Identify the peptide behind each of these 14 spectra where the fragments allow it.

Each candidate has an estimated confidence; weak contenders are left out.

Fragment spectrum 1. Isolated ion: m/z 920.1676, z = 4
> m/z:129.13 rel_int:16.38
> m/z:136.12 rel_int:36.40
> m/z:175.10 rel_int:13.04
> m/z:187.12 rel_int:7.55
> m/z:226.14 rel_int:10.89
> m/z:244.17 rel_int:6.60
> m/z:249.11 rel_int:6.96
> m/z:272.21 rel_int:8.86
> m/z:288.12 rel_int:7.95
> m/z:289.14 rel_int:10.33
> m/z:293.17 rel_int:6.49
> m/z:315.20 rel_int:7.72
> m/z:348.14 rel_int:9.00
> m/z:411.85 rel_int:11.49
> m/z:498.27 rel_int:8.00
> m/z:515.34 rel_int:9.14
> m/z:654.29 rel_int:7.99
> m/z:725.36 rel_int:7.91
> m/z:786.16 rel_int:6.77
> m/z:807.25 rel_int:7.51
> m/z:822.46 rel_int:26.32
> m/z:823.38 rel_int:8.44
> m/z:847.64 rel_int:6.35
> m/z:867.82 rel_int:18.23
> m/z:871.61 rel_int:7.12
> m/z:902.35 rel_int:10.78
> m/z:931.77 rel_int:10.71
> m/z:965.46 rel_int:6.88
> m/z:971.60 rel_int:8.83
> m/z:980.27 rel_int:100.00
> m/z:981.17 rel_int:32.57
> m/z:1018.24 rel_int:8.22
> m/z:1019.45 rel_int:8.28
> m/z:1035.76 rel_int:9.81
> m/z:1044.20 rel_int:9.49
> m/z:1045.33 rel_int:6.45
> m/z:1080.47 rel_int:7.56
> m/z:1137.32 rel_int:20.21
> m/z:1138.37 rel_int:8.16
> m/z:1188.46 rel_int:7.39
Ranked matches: unassigned

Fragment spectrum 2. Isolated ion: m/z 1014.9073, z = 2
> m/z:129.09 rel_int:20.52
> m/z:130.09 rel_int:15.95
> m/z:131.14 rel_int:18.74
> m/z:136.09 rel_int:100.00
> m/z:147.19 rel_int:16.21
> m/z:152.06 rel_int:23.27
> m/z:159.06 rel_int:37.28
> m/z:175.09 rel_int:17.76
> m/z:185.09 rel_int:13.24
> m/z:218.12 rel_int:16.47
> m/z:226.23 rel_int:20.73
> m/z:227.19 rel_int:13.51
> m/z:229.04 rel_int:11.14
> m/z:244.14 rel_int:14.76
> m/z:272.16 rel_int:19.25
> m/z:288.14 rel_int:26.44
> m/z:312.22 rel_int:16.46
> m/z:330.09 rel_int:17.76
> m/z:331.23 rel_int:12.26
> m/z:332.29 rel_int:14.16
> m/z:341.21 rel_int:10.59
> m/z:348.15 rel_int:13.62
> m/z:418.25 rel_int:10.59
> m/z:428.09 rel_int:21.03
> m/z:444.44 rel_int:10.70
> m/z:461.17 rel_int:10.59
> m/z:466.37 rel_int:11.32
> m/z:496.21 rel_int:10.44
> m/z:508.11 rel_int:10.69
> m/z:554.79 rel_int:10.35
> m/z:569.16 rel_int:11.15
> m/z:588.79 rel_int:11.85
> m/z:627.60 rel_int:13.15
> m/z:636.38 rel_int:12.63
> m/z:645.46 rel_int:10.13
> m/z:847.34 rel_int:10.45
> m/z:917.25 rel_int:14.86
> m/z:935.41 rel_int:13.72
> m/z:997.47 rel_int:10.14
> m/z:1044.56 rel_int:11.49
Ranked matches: unassigned

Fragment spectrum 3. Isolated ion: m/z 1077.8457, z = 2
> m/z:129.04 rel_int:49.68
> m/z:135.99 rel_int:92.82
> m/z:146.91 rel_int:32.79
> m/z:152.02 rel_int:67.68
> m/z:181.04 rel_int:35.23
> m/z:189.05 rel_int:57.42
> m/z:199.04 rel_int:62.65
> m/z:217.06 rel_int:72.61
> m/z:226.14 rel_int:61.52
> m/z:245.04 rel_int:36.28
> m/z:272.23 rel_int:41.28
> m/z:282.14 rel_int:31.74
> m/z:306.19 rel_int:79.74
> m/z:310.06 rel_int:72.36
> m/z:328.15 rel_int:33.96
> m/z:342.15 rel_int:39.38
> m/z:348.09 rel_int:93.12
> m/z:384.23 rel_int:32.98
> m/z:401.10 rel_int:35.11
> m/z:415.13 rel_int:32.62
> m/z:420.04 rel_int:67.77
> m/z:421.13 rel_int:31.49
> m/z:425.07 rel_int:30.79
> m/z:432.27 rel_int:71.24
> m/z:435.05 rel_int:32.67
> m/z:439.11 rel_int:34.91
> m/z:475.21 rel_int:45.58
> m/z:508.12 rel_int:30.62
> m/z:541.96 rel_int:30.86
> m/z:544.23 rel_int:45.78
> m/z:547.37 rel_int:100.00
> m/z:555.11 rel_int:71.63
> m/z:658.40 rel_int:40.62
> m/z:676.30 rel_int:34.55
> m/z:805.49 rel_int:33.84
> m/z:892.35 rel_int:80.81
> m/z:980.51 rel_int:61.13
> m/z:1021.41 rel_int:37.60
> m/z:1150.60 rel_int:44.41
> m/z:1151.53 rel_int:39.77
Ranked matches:
  ESEDDDSEEESEEDSS(+79.97)EK (confidence 60%)
  ESEDDDSEEESEEDS(+79.97)SEK (confidence 35%)
From protein: 17S U2 SnRNP complex component HTATSF1 (Htatsf1, Q8BGC0)
Location: 537-554
Fragment ions for the leading candidate:
129.04  y1-H2O
146.91  y1
189.05  a2
199.04  b2-H2O
217.06  b2
328.15  b3-H2O
432.27  y4-H3PO4
547.37  y5-H3PO4
676.30  y6-H3PO4
892.35  y8-H3PO4
1021.41  y9-H3PO4

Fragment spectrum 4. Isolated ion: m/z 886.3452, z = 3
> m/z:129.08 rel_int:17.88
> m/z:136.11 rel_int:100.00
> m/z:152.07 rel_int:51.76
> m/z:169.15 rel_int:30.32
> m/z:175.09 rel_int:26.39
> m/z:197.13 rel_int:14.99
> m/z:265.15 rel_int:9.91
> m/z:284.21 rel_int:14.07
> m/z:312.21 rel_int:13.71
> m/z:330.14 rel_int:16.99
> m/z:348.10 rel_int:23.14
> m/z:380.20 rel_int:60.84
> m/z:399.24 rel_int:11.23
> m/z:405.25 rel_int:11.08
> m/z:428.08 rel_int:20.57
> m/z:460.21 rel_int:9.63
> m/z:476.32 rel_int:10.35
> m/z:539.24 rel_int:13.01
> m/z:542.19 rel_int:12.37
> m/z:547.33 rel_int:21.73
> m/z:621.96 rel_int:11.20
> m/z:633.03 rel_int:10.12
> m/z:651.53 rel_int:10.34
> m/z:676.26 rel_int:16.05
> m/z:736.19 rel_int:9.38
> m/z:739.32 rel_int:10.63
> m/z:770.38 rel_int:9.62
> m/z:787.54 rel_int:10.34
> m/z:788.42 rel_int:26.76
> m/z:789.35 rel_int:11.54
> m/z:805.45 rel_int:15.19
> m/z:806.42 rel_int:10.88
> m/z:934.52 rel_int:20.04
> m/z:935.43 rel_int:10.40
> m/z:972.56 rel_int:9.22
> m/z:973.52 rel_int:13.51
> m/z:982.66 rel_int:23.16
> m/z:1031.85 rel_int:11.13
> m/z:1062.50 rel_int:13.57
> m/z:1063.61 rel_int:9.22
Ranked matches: no confident match

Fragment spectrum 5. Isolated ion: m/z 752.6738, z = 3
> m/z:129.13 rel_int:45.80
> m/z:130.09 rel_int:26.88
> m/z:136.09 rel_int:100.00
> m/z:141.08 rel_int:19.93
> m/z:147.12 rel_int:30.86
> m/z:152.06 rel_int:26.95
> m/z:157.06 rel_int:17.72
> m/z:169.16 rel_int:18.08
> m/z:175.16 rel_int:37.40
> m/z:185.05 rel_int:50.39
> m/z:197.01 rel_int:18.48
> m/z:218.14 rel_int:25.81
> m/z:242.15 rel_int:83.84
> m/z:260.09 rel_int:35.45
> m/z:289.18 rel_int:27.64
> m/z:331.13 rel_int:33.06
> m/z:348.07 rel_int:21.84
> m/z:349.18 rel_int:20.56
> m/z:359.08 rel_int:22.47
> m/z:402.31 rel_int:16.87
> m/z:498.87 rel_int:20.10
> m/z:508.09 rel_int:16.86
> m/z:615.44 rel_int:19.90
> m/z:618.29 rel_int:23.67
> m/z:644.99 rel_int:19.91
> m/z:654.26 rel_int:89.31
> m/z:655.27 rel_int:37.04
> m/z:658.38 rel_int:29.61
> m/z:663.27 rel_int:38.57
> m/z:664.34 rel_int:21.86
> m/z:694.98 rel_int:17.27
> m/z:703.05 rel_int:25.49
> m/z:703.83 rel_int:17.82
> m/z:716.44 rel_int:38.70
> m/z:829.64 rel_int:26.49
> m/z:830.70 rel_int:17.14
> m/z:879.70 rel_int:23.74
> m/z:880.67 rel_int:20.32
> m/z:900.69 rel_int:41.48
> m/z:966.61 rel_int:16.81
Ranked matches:
  DSGVASTEDSS(+79.97)SSHITAAALAAK (confidence 25%)
  DSGVASTEDSSS(+79.97)SHITAAALAAK (confidence 20%)
  DSGVAS(+79.97)TEDSSSSHITAAALAAK (confidence 20%)
  DSGVASTEDSSSS(+79.97)HITAAALAAK (confidence 15%)
Fragment ions for the leading candidate:
129.13  y1-H2O
147.12  y1
175.16  a2
185.05  b2-H2O
218.14  y2
242.15  b3-H2O
260.09  b3
289.18  y3
331.13  a4
359.08  b4
402.31  y4
615.44  y7
618.29  b7
654.26  y13++
716.44  y8
829.64  y9
830.70  y9 13C
900.69  y19-H3PO4++
966.61  y10

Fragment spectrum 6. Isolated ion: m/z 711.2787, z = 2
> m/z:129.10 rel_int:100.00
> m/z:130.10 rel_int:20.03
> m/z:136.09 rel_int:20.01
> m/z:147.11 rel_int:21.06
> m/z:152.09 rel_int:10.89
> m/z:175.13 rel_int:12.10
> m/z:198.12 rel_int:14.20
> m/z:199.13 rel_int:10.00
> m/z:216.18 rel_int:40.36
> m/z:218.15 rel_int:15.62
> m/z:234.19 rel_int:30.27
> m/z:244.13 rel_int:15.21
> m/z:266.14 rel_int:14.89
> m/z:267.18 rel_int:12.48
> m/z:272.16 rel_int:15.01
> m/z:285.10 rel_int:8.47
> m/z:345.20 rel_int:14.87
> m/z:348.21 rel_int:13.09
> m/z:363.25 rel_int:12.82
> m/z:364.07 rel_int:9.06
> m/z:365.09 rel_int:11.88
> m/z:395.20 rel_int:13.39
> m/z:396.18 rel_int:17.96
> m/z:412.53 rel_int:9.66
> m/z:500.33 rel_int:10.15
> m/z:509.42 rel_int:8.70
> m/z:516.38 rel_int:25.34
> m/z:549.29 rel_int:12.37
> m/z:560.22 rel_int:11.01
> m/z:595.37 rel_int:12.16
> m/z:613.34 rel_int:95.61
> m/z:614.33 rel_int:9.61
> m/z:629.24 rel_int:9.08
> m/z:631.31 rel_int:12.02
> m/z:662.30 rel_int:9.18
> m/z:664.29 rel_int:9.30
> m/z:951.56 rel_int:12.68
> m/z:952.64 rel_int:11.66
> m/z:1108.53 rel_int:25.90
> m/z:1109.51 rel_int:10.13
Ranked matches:
  SKS(+79.97)EDMDSVESK (confidence 90%)
Modified residues: phosphorylation on S3
From protein: Activating transcription factor 7-interacting protein 1 (Atf7ip, Q7TT18)
Location: 591-602
Residues the ladder does not order: S1-K2, S3-M6, S8-V9
Fragment ions:
129.10  y1-H2O
147.11  y1
198.12  b2-H2O
216.18  b2
234.19  y2
285.10  b3-H3PO4
345.20  y3-H2O
363.25  y3
365.09  b3-H2O
549.29  y5
662.30  precursor-H3PO4++
664.29  y6
1108.53  y10-H3PO4
1109.51  y10-H3PO4 13C

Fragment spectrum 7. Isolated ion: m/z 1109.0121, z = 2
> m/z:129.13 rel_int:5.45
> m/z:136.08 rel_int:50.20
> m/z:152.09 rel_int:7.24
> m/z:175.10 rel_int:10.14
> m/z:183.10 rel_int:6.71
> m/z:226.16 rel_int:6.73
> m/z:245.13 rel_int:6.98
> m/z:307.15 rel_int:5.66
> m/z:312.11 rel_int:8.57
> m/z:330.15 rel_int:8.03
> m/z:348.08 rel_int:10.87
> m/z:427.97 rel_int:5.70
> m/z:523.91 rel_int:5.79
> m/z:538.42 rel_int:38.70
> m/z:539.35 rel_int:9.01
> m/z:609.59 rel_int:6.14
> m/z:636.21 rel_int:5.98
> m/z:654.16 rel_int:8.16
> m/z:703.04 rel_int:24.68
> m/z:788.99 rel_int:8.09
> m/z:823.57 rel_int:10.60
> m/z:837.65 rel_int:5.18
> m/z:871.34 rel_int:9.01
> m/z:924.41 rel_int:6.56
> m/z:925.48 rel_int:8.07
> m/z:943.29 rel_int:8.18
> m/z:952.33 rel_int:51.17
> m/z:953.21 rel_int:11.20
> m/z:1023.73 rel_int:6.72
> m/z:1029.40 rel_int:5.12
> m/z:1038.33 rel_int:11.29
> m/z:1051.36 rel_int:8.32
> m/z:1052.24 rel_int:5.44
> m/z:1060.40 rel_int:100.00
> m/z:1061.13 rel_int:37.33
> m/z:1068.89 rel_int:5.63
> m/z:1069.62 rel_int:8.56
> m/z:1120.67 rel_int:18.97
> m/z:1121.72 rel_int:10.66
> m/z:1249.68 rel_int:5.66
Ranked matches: none found

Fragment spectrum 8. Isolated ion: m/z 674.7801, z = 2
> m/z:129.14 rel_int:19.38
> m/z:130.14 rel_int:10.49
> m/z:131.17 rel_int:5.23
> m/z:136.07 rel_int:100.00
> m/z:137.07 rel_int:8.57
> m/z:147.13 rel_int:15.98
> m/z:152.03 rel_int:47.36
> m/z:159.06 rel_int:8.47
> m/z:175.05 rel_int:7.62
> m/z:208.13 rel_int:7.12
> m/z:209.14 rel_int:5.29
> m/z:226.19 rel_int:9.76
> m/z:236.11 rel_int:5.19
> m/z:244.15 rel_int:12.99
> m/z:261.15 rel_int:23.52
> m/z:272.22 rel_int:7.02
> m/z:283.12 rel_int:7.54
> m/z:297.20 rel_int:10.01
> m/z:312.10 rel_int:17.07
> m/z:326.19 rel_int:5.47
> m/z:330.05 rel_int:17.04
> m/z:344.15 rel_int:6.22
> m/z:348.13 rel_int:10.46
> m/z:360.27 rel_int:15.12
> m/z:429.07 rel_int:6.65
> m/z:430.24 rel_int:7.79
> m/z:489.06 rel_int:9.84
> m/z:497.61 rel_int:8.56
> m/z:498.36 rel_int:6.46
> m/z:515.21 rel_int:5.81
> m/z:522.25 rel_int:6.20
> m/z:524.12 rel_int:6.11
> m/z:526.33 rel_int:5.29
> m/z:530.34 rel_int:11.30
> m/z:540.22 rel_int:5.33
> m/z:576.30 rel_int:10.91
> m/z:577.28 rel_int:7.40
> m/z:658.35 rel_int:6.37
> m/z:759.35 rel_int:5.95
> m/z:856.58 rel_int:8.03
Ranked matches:
  TGS(+79.97)S(+79.97)PTQGIVNK (confidence 80%)
  T(+79.97)GSS(+79.97)PTQGIVNK (confidence 15%)
From protein: C-Jun-amino-terminal kinase-interacting protein 3 (Mapk8ip3, Q9ESN9)
Location: 363-374
Fragment ions for the leading candidate:
129.14  y1-H2O
147.13  y1
159.06  b2
244.15  y2-NH3
261.15  y2
326.19  b3
330.05  y6++
360.27  y3
530.34  y5
658.35  y6
759.35  y7
856.58  y8

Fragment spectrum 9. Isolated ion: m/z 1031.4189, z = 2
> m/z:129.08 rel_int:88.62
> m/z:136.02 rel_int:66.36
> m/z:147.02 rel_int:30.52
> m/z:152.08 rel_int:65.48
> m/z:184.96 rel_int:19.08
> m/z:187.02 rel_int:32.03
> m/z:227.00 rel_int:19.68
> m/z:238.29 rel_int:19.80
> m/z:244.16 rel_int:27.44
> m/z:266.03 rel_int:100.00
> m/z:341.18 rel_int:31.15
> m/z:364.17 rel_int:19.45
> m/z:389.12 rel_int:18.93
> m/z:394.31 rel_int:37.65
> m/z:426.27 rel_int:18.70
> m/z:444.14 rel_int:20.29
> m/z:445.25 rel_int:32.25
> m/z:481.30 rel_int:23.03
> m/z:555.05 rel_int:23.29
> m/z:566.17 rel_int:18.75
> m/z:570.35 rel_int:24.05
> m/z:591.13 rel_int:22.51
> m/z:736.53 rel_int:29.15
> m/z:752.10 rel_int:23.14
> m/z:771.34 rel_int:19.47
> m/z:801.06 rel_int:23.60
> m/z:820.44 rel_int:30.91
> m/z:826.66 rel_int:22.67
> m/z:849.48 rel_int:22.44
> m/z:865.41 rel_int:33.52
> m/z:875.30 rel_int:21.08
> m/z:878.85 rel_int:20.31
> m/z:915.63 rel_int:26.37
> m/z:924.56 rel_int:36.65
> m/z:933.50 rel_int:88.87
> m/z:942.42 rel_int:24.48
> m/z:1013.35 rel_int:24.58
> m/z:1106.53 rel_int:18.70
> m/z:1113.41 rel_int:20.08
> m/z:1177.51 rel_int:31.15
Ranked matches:
  S(+79.97)PVKS(+79.97)PEAKEEEEEGEK (confidence 99%)
Modified residues: phosphorylation on S1 and phosphorylation on S5
From protein: Neurofilament medium polypeptide (Nefm, P08553)
Location: 502-518
Residues the ladder does not order: S1-V3, K4-E7, K9-E10, G15-E16
Fragment ions:
129.08  y1-H2O
147.02  y1
266.03  b3-H3PO4
364.17  b3
394.31  b4-H3PO4
444.14  y4-H2O
591.13  y5
736.53  b12++
752.10  b13-H3PO4++
801.06  y14-H3PO4++ or b13++
849.48  y7
865.41  b14++
1106.53  y9
1177.51  y10

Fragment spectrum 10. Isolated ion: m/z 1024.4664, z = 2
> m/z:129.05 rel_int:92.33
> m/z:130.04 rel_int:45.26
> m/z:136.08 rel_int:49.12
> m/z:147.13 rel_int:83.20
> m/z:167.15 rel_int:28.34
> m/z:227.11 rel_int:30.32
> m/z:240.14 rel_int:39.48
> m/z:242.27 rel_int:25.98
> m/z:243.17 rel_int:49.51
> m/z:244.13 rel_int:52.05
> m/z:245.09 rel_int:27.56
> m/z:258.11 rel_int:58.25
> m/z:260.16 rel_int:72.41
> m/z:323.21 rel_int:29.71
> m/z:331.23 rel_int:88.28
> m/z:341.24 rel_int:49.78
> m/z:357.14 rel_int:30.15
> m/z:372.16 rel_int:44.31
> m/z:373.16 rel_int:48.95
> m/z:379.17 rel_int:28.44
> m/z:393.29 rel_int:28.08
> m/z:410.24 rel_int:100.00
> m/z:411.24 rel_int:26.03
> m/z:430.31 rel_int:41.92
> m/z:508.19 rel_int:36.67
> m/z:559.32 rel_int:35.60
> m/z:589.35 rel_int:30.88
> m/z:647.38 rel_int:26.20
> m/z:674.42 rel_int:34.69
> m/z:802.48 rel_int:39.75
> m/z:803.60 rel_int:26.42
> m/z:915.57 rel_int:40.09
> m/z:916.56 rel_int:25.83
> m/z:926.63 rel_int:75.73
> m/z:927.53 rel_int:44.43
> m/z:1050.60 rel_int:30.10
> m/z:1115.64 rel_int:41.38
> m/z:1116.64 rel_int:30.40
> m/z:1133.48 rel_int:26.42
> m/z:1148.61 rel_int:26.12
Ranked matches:
  KET(+79.97)S(+79.97)PETSLIQDEVALK (confidence 90%)
Modified residues: phosphorylation on T3 and phosphorylation on S4
From protein: Microtubule-associated protein 2 (Map2, P20357)
Location: 1158-1174
Residues the ladder does not order: K1-E2, T3-T7, S8-L9
Fragment ions:
129.05  y1-H2O
147.13  y1
240.14  b2-H2O
242.27  y2-H2O
258.11  b2
260.16  y2
331.23  y3
341.24  b3-H3PO4
430.31  y4
508.19  b4-H3PO4
559.32  y5
674.42  y6
802.48  y7
803.60  y7 13C
915.57  y8
916.56  y8 13C
1115.64  y10
1116.64  y10 13C
1133.48  b9
1148.61  b10-H3PO4

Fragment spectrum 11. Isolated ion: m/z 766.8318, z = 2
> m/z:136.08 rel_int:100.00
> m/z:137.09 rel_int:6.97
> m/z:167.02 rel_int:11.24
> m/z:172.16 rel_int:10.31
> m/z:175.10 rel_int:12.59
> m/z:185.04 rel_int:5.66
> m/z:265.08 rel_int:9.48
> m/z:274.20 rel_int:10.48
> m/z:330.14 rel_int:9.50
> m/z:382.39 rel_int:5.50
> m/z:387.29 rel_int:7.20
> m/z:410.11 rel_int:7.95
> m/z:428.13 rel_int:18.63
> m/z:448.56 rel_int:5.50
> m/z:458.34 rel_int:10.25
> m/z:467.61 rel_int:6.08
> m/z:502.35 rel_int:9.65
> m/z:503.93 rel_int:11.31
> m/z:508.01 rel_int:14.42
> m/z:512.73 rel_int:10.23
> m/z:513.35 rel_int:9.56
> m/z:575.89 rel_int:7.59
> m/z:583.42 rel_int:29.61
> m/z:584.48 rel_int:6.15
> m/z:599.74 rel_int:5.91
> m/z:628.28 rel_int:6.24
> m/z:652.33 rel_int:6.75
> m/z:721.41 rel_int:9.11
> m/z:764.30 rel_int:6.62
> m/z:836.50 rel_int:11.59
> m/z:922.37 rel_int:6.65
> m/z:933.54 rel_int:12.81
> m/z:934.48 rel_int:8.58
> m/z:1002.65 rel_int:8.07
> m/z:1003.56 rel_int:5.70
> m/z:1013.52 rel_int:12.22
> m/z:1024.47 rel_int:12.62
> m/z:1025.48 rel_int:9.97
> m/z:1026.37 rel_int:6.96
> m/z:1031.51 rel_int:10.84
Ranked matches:
  GNYPS(+79.97)PSS(+79.97)PVIVR (confidence 90%)
  GNYPS(+79.97)PS(+79.97)SPVIVR (confidence 5%)
Modified residues: phosphorylation on S5 and phosphorylation on S8
From protein: Unconventional myosin-IXa (Myo9a, Q8C170)
Location: 2289-2301
Residues the ladder does not order: G1-N2, P4-S5, P6-S8, P9-V10
Fragment ions for the leading candidate:
136.08  imm. Y
172.16  b2
175.10  y1
274.20  y2
387.29  y3
467.61  y8++
502.35  y9-H3PO4++
583.42  y5
584.48  y5 13C
599.74  y10++
652.33  y6-H3PO4
836.50  y8-H3PO4
922.37  a8
934.48  y8

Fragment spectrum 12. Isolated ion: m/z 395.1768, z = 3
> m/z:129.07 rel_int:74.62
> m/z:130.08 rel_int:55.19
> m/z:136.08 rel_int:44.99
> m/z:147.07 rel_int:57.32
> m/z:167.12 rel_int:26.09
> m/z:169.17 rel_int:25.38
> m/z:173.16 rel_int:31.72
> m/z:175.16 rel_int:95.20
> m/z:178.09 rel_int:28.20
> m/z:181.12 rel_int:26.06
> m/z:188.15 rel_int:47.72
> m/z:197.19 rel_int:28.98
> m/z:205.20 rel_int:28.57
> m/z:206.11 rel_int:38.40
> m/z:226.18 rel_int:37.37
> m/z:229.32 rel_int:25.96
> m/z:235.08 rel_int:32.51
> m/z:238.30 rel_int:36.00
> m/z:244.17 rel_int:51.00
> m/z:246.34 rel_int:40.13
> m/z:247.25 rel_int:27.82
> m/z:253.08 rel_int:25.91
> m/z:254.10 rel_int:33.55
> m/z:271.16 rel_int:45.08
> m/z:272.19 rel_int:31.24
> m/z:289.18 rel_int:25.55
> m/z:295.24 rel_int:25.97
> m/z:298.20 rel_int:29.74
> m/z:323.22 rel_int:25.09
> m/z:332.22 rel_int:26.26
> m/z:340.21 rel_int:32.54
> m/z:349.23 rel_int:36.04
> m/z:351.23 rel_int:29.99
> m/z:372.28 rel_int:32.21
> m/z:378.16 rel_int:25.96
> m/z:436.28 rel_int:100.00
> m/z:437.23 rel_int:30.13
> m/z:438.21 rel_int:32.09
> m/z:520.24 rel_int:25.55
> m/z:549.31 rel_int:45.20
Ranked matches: no reliable match

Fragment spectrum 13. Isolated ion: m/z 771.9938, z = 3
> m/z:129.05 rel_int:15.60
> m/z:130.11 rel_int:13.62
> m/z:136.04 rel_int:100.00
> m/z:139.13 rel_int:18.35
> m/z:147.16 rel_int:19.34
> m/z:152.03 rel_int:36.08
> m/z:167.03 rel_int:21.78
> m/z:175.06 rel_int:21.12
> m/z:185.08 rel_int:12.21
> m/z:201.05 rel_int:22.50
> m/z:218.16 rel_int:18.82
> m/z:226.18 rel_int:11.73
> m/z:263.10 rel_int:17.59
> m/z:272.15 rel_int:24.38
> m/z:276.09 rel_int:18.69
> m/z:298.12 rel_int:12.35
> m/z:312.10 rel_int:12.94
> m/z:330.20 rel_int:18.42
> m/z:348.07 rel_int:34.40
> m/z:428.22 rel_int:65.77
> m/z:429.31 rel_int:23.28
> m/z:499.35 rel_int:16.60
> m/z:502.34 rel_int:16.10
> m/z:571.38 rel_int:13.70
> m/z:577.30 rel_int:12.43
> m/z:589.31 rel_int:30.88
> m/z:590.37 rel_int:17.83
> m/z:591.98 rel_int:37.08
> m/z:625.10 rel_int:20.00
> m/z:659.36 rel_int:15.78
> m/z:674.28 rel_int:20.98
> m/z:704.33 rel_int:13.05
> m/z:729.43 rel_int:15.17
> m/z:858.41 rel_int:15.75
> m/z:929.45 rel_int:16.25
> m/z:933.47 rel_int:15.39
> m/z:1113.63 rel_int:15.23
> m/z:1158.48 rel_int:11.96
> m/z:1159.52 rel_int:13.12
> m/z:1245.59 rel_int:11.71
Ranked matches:
  DLS(+79.97)PPDNHLSPQNDDSPETR (confidence 95%)
  DLSPPDNHLS(+79.97)PQNDDSPETR (confidence 5%)
Modified residues: phosphorylation on S3
From protein: E3 ubiquitin-protein ligase TRIM37 (Trim37, Q6PCX9)
Location: 452-471
Residues the ladder does not order: D1-N7, H8-L9, P11-Q12, N13-D14, P17-E18
Fragment ions for the leading candidate:
175.06  y1
201.05  a2
276.09  y2
298.12  b3-H3PO4
499.35  y13+++
502.34  y4
589.31  y5
704.33  y6
933.47  y8
1158.48  y10
1245.59  y11

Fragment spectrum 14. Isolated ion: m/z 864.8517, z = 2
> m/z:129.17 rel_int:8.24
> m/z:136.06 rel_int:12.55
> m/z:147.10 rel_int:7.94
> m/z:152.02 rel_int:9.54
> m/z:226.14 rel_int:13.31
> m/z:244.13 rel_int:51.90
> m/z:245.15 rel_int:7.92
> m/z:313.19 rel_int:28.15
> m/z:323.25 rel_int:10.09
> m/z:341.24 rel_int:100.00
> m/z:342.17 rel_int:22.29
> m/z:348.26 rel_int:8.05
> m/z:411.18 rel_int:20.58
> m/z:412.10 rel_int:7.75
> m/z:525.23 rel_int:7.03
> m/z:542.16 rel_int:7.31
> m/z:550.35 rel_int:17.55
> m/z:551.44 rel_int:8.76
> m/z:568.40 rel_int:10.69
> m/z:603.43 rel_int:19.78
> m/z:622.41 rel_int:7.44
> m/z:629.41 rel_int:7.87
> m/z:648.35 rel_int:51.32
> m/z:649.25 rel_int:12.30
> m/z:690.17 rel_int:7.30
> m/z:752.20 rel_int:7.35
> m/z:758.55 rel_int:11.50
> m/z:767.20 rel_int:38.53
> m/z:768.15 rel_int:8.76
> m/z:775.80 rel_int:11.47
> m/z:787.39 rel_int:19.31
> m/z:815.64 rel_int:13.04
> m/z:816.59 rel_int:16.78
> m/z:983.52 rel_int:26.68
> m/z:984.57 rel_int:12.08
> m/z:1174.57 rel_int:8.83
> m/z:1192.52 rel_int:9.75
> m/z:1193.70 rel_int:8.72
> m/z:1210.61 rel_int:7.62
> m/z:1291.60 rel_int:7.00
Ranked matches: none found

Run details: The sample comes from Mus musculus. Instrument for these spectra: Orbitrap Fusion Lumos. Fragment tolerance: 0.5 m/z.